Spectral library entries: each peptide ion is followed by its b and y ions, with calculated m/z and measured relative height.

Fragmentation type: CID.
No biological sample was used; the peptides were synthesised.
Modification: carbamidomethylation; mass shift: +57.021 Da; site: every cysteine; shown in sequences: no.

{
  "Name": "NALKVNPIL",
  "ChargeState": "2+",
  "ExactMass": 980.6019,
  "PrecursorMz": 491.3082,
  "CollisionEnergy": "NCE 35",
  "mz": [186.087, 299.171, 342.239, 369.219, 425.761, 427.266, 456.282, 640.378, 683.445, 796.529, 850.515],
  "intensity": [42, 42, 42, 266, 999, 32, 11, 85, 53, 85, 32],
  "ann": ["b2", "b3", "y3", "b7(2+)", "b8(2+)", "b4", "y4", "b6", "y6", "y7", "b8"]
}

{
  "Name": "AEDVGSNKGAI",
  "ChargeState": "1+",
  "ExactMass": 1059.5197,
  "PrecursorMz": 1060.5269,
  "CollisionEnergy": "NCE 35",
  "mz": [388.255, 472.204, 502.298, 559.236, 589.330, 646.352, 673.279, 745.420, 801.374, 858.395, 860.447, 929.432, 989.490],
  "intensity": [60, 30, 50, 50, 60, 220, 100, 490, 130, 290, 360, 999, 30],
  "ann": ["y4", "b5", "y5", "b6", "y6", "y7", "b7", "y8", "b8", "b9", "y9", "b10", "y10"]
}

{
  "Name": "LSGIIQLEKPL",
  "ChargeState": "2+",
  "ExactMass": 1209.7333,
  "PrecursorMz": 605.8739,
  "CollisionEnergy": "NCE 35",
  "mz": [201.123, 229.155, 258.145, 357.250, 371.229, 420.763, 477.305, 484.313, 486.292, 491.800, 505.816, 540.327, 549.332, 599.376, 612.372, 725.456, 727.435, 840.519, 854.498, 953.603, 982.593, 1010.624, 1097.656],
  "intensity": [30, 490, 40, 240, 200, 20, 20, 120, 140, 40, 50, 120, 100, 140, 50, 140, 260, 290, 310, 20, 999, 80, 20],
  "ann": ["b2", "y2", "b3", "y3", "b4", "y7(2+)", "y8(2+)", "b5", "y4", "b9(2+)", "y9(2+)", "b10(2+)", "y10(2+)", "y5", "b6", "b7", "y6", "y7", "b8", "y8", "b9", "y9", "y10"]
}

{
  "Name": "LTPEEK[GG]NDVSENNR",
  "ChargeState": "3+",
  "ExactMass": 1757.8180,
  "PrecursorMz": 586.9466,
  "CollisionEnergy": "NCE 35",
  "mz": [215.139, 463.733, 521.246, 532.247, 570.277, 619.279, 718.348, 772.850],
  "intensity": [50, 60, 10, 20, 30, 120, 20, 999],
  "ann": ["b2", "b7(2+)", "b8(2+)", "y4", "b5", "y5", "y6", "y12(2+)"]
}

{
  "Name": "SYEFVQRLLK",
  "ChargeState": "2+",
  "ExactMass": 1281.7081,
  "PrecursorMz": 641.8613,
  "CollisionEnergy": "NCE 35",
  "mz": [251.103, 260.197, 329.224, 373.281, 378.758, 380.145, 452.292, 455.725, 512.267, 516.814, 527.214, 529.382, 568.809, 598.345, 626.282, 657.441, 754.341, 756.509, 903.577, 910.442, 1023.526, 1032.620, 1136.610],
  "intensity": [340, 160, 20, 140, 50, 240, 410, 360, 190, 460, 270, 400, 100, 300, 80, 539, 80, 549, 589, 270, 509, 270, 999],
  "ann": ["b2", "y2", "y5(2+)", "y3", "y6(2+)", "b3", "y7(2+)", "b7(2+)", "b8(2+)", "y8(2+)", "b4", "y4", "b9(2+)", "y9(2+)", "b5", "y5", "b6", "y6", "y7", "b7", "b8", "y8", "b9"]
}

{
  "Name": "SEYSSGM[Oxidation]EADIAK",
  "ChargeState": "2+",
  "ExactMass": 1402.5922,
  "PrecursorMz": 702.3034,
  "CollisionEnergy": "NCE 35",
  "mz": [217.082, 218.150, 331.234, 380.145, 446.261, 467.177, 512.734, 517.298, 554.209, 594.266, 611.231, 646.341, 658.787, 758.266, 793.376, 850.398, 887.309, 937.430, 958.346, 1024.462, 1073.373, 1186.457, 1187.525, 1257.494],
  "intensity": [40, 30, 40, 70, 80, 60, 20, 30, 50, 999, 10, 60, 20, 20, 40, 290, 20, 290, 40, 300, 50, 80, 120, 50],
  "ann": ["b2", "y2", "y3", "b3", "y4", "b4", "y10(2+)", "y5", "b5", "y11(2+)", "b6", "y6", "y12(2+)", "b7", "y7", "y8", "b8", "y9", "b9", "y10", "b10", "b11", "y11", "b12"]
}

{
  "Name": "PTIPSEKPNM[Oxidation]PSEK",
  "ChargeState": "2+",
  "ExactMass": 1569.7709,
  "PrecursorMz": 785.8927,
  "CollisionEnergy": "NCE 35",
  "mz": [276.155, 312.192, 363.187, 377.211, 409.245, 425.737, 460.240, 473.737, 496.277, 538.258, 581.774, 604.803, 607.276, 625.319, 630.300, 648.319, 686.842, 712.840, 721.319, 737.366, 753.414, 818.371, 850.467, 946.466, 964.510, 1075.509, 1111.545, 1162.541, 1259.594, 1295.630, 1372.678, 1424.673],
  "intensity": [10, 60, 20, 10, 30, 30, 170, 10, 30, 20, 20, 20, 90, 90, 889, 10, 350, 40, 140, 110, 999, 360, 10, 160, 30, 50, 140, 70, 869, 20, 10, 30],
  "ann": ["y2", "b3", "y3", "b7(2+)", "b4", "b8(2+)", "y4", "y8(2+)", "b5", "y9(2+)", "y10(2+)", "b11(2+)", "y5", "b6", "y11(2+)", "b12(2+)", "y12(2+)", "b13(2+)", "y6", "y13(2+)", "b7", "y7", "b8", "y8", "b9", "y9", "b10", "y10", "y11", "b12", "y12", "b13"]
}

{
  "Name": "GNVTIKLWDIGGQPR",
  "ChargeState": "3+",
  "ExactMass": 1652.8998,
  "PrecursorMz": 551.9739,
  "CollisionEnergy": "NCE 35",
  "mz": [229.130, 257.640, 272.172, 314.182, 371.696, 372.188, 400.230, 457.252, 464.735, 514.273, 521.277, 570.824, 585.325, 599.335, 613.367, 627.357, 691.875, 692.391, 726.451, 740.401, 742.384, 912.530, 1027.557],
  "intensity": [20, 50, 60, 120, 80, 30, 20, 290, 270, 999, 170, 150, 20, 120, 90, 150, 30, 30, 130, 20, 110, 40, 60],
  "ann": ["y4(2+)", "y5(2+)", "y2", "y6(2+)", "y7(2+)", "b4", "y3", "y4", "y8(2+)", "y5", "y9(2+)", "b10(2+)", "y10(2+)", "b11(2+)", "b6", "y6", "b13(2+)", "y12(2+)", "b7", "b14(2+)", "y7", "b8", "b9"]
}

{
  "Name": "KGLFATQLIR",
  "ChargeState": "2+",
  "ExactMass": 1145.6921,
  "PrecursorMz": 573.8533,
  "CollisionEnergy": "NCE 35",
  "mz": [175.119, 186.124, 259.160, 288.203, 299.208, 401.287, 424.753, 430.255, 446.276, 481.295, 486.797, 509.806, 517.313, 529.346, 618.361, 630.393, 701.430, 746.420, 848.499, 859.504, 961.583, 972.588, 1018.604],
  "intensity": [110, 40, 10, 90, 90, 140, 20, 30, 210, 30, 30, 60, 370, 210, 60, 539, 799, 70, 709, 120, 240, 210, 999],
  "ann": ["y1", "b2", "b5(2+)", "y2", "b3", "y3", "y7(2+)", "b8(2+)", "b4", "y8(2+)", "b9(2+)", "y9(2+)", "b5", "y4", "b6", "y5", "y6", "b7", "y7", "b8", "y8", "b9", "y9"]
}

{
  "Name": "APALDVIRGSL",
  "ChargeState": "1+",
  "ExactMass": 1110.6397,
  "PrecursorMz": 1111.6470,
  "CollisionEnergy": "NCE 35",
  "mz": [432.257, 468.245, 545.341, 567.314, 644.409, 680.398, 759.436, 836.499, 872.520, 893.520, 943.557, 980.552, 1040.610],
  "intensity": [30, 60, 40, 60, 999, 60, 70, 330, 60, 40, 360, 230, 40],
  "ann": ["y4", "b5", "y5", "b6", "y6", "b7", "y7", "b8", "y8", "b9", "y9", "b10", "y10"]
}

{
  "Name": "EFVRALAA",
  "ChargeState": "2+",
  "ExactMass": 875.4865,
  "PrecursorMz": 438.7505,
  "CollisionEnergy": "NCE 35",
  "mz": [161.092, 274.176, 277.118, 300.695, 345.213, 358.708, 394.227, 501.314, 600.383, 716.409, 787.446],
  "intensity": [999, 40, 200, 160, 80, 80, 919, 200, 160, 400, 80],
  "ann": ["y2", "y3", "b2", "y6(2+)", "y4", "b6(2+)", "b7(2+)", "y5", "y6", "b6", "b7"]
}

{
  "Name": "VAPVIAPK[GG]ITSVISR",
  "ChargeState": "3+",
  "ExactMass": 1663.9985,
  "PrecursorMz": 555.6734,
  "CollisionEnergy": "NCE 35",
  "mz": [593.351, 649.893, 662.383, 699.427, 747.954],
  "intensity": [95, 190, 48, 48, 999],
  "ann": ["y10(2+)", "y11(2+)", "y6", "y12(2+)", "y13(2+)"]
}

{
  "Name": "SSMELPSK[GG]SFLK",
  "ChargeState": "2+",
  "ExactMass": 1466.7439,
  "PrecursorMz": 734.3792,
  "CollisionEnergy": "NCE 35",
  "mz": [407.265, 435.154, 460.764, 494.297, 517.306, 531.250, 548.238, 581.827, 645.291, 647.347, 661.326, 690.863, 823.467, 920.520, 974.461, 1033.604, 1162.647, 1208.562, 1321.646],
  "intensity": [20, 80, 50, 60, 30, 10, 110, 20, 10, 100, 10, 10, 30, 999, 20, 170, 40, 10, 20],
  "ann": ["y3", "b4", "y7(2+)", "y4", "y8(2+)", "b9(2+)", "b5", "y9(2+)", "b6", "y10(2+)", "b11(2+)", "y11(2+)", "y6", "y7", "b8", "y8", "y9", "b10", "b11"]
}